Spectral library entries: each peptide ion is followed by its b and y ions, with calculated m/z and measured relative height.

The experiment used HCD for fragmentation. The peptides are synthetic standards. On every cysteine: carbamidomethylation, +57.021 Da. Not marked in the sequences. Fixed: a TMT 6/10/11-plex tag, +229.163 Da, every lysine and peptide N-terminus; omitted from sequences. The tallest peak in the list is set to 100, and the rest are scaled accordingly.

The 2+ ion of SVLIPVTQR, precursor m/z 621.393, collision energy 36
175.119	34	y1
303.178	4	y2
317.202	24	b1
404.225	4	y3
416.271	33	b2
503.294	2	y4
529.355	83	b3
600.346	48	y5
642.439	100	b4
713.430	14	y6
739.492	4	b5
826.515	21	y7
838.560	12	b6
925.583	15	y8
939.608	3	b7
1067.666	4	b8

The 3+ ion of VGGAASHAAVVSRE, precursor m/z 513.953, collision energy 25
148.060	5	y1
405.227	83	b7^2
434.735	20	y8^2
440.746	100	b8^2
476.264	58	b9^2
478.251	6	y9^2
490.262	21	y4
525.798	31	b10^2
575.333	6	b11^2
585.356	7	b5
589.330	32	y5
660.367	69	y6
672.388	34	b6
731.405	44	y7

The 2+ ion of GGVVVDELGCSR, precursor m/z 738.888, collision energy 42
175.119	61	y1
262.151	23	y2
287.192	27	b1
344.213	60	b2
422.182	8	y3
443.282	100	b3
479.203	18	y4
542.350	83	b4
592.287	41	y5
641.418	21	b5
721.330	69	y6
756.445	63	b6
836.357	9	y7
885.488	29	b7
935.425	8	y8
998.572	4	b8
1034.494	7	y9
1055.593	4	b9
1133.562	2	y10
1190.583	3	y11

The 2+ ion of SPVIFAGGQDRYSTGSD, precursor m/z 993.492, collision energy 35
221.077	4	y2
278.098	2	y3
317.202	100	b1
379.146	3	y4
414.255	5	b2
513.323	48	b3
626.407	46	b4
679.375	8	b11^2
760.907	2	b12^2
773.476	24	b5
785.342	44	y7
804.423	3	b13^2
844.513	17	b6
854.946	4	b14^2
900.369	3	y8
901.534	5	b7
926.973	10	b16^2
958.556	4	b8
1085.449	3	y10
1086.615	2	b9
1142.471	19	y11
1201.641	7	b10
1213.508	21	y12
1360.576	31	y13
1473.661	16	y14
1572.729	4	y15
1669.782	23	y16

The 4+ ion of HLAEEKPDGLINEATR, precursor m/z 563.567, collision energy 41
175.119	28	y1
184.118	6	b1^2
240.660	19	b2^2
276.179	17	b3^2
340.700	14	b4^2
347.204	31	y3
367.229	100	b1
389.569	14	b6^3
405.221	8	b5^2
460.263	2	b8^3
476.246	25	y4
480.313	38	b2
551.350	20	b3
583.850	71	b6^2
590.289	89	y5
680.393	16	b4
689.890	47	b8^2
703.373	30	y6
718.401	56	b9^2
721.912	5	y11^2
774.943	16	b10^2
786.433	2	y12^2
809.435	14	b5
816.457	2	y7
850.954	3	y13^2
873.479	20	y8
886.473	4	y14^2
988.506	8	y9
1085.559	11	y10

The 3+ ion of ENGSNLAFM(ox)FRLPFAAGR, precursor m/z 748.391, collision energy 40
175.119	59	y1
232.140	7	y2
303.178	9	y3
309.672	6	y6^2
359.213	29	b1
374.215	10	y4
444.264	6	y8^2
473.256	13	b2
517.798	16	y9^2
521.283	7	y5
530.277	14	b3
617.309	23	b4
618.336	80	y6
731.352	100	b5
844.436	47	b6
915.473	51	b7
1062.542	17	b8

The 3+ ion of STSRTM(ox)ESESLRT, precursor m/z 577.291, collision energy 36
120.066	40	y1
317.202	20	b1
331.195	60	b4^2
476.283	80	y4
505.282	40	b3
563.274	40	b8^2
605.325	40	y5
627.795	60	b9^2
671.311	80	b10^2
692.357	100	y6
727.853	20	b11^2
821.400	60	y7

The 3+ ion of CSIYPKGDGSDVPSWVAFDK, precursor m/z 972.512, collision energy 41
376.276	100	y1
390.201	31	b1
477.233	56	b2
491.303	23	y2
590.317	53	b3
604.349	6	b6^2
638.371	27	y3
690.373	25	b8^2
709.408	44	y4
753.380	43	b4
762.400	5	b10^2
808.477	14	y5
819.914	82	b11^2
850.433	4	b5
869.448	10	b12^2
961.490	4	b14^2
994.556	4	y6
1178.641	13	y8
1638.820	3	b11

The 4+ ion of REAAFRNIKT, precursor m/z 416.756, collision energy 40
120.066	33	y1
193.639	52	b1^2
258.161	27	b2^2
293.679	14	b3^2
320.857	38	b6^3
329.198	36	b4^2
358.872	23	b7^3
396.566	9	b8^3
402.732	47	b5^2
430.779	9	y5^2
477.323	100	y2
480.782	17	b6^2
504.314	44	y6^2
537.804	16	b7^2
539.832	22	y7^2
575.351	22	y8^2
586.351	17	b3
590.407	16	y3
594.346	56	b8^2
639.872	17	y9^2
657.388	12	b4
704.450	8	y4
804.457	11	b5

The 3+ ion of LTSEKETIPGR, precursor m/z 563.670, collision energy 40
175.119	93	y1
232.140	7	y2
329.193	100	y3
343.254	44	b1
442.277	15	y4
444.302	18	b2
509.321	25	b5^2
515.316	24	y7^2
531.334	10	b3
543.325	35	y5
573.842	62	b6^2
579.838	7	y8^2
623.354	14	y9^2
624.366	79	b7^2
660.377	13	b4
672.367	10	y6
673.878	35	y10^2
680.908	27	b8^2
729.434	2	b9^2
757.945	20	b10^2
1029.625	2	y7
1158.668	1	y8
1245.700	1	y9
1346.748	1	y10